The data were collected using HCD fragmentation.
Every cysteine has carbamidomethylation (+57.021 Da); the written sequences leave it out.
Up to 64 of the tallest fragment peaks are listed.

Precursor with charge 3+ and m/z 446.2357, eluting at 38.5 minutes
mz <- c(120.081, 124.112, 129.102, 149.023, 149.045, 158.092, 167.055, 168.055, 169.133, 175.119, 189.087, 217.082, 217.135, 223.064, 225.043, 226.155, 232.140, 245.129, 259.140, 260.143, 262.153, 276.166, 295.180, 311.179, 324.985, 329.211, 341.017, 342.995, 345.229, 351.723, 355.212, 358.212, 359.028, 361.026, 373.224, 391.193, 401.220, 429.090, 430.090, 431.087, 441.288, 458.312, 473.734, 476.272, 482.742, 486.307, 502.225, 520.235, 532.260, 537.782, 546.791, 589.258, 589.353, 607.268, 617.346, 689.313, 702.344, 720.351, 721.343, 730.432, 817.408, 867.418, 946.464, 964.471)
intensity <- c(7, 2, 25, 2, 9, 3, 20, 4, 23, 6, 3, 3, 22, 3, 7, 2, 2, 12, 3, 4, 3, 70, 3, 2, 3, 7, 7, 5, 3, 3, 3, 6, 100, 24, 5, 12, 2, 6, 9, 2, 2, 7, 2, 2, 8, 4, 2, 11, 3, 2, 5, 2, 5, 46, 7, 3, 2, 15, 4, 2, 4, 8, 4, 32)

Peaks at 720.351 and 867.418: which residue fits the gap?
Spacing 147.067 -> phenylalanine (F), residue mass 147.068.

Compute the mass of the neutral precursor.
1335.685 Da, where the mass equals 3 times (m/z − 1.00728).

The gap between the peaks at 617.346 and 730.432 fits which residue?
For a gap of 113.086, the match is leucine or isoleucine (L/I), with residue mass 113.084.

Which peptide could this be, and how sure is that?
LMKPFLSEDTR (99%)

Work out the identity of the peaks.
y1 +R (175.119), y2 +T (276.166), y3 +D (391.193), y4 +E (520.235), y5 +S (607.268), y6 +L (720.351), y7 +F (867.418), y8 +P (964.471), y8^2+ (482.742), y9^2+ +K (546.791), b2 +LM (245.129), b3 +K (373.224), b5 +PF (617.346), b6 +L (730.432), y1-NH3 (158.092), y2-NH3 (259.140), y4-H2O (502.225), y5-H2O (589.258), y6-H2O (702.344), y8-H2O (946.464), y8-H2O^2+ (473.734), y9-H2O^2+ (537.782), b3-H2O (355.212), a2 (217.135), a3 (345.229), a5 (589.353), SE-CO internal (189.087), SE internal (217.082), KP internal (226.155), MK internal (260.143), PFL internal (358.212), KPFL internal (486.307), PFLSED internal (689.313), immonium F (120.081)